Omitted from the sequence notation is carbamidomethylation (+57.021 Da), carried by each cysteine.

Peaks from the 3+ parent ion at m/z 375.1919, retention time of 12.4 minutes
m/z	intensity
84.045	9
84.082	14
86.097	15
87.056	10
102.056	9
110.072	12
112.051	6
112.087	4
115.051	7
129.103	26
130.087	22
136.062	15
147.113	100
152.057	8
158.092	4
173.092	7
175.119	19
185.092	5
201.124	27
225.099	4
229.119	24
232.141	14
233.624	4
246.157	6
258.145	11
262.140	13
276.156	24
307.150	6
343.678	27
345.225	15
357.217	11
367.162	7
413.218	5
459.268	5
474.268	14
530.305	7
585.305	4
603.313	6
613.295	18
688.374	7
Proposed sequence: GGPSHSAGANLR, 0.90
PTMs: none | Calculated mass: 1122.5530 Da | Mass error: +0.8 ppm | Explained intensity: 16% | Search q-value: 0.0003 | Source protein: tRNA endonuclease ANKZF1 (ANKZF1, Q9H8Y5) | Observed mass: 1122.554 Da
Annotated peaks: 86.097 is imm L/I; 87.056 is a2+; 110.072 is imm H; 112.087 is imm R-NH3; 115.051 is b2+; 158.092 is y1-NH3+; 175.119 is y1+; 413.218 is y8++; 530.305 is y5+; 688.374 is y7+

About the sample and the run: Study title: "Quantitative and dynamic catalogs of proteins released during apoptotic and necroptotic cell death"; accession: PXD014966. The sample analysed here came from Homo sapiens. Proteolytic enzyme: trypsin. MS2 fragmentation method: HCD.